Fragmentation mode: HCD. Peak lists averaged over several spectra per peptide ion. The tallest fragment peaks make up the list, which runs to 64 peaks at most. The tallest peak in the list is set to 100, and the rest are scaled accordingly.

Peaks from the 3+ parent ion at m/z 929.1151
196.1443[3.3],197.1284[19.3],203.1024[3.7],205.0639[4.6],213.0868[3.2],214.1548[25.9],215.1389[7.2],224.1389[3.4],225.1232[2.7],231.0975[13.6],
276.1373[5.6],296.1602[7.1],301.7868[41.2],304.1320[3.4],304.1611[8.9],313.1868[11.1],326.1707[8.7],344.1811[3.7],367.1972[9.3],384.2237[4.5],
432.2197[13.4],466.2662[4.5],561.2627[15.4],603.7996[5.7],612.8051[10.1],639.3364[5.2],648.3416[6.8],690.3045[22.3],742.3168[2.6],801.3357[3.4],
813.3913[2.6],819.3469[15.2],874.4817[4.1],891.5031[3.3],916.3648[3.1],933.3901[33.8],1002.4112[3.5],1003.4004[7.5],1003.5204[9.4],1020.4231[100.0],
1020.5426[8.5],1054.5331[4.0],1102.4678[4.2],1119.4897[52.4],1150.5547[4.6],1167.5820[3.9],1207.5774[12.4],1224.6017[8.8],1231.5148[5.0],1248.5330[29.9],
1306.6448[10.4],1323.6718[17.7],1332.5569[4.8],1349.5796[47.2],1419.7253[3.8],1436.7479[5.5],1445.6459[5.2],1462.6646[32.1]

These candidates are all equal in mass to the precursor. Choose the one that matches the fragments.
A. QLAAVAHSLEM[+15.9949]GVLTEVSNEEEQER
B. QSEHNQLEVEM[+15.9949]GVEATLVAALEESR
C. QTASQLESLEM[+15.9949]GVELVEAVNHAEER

A, sequence QLAAVAHSLEM[+15.9949]GVLTEVSNEEEQER. Matched b and y ions: 20 for A, 1 for B and 2 for C.

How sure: 99%
Assignments: y8 (1020.4231), y9 (1119.4897), y11 (1349.5796), y7 (933.3901), y12 (1462.6646), y10 (1248.5330), a2 (214.1548), y5 (690.3045), int. LT-H2O (197.1284), b13 (1323.6718), y4 (561.2627), y6 (819.3469), int. TE (231.0975), y3 (432.2197), b12-NH3 (1207.5774), b3 (313.1868), b13-NH3 (1306.6448), b12++ (612.8051), b10-NH3 (1003.5204), b4-NH3 (367.1972), y2 (304.1611), b12 (1224.6017), int. LTE-H2O (326.1707), b10 (1020.5426), y8-NH3 (1003.4004), int. LT (215.1389), b3-NH3 (296.1602), b12-H2O++ (603.7996), b14 (1436.7479), y12-NH3 (1445.6459), y10-NH3 (1231.5148), y11-NH3 (1332.5569), b11-NH3 (1150.5547), int. M[+15.9949]G (205.0639), b5-NH3 (466.2662), b4 (384.2237), y9-NH3 (1102.4678), b9-NH3 (874.4817), b11 (1167.5820), b14-NH3 (1419.7253), int. LTE (344.1811), int. TE-CO (203.1024), y8-H2O (1002.4112), y6-H2O (801.3357), b2-H2O (224.1389), int. M[+15.9949]GV (304.1320), b9 (891.5031), int. TE-H2O (213.0868), y7-NH3 (916.3648), b2-NH3 (225.1232)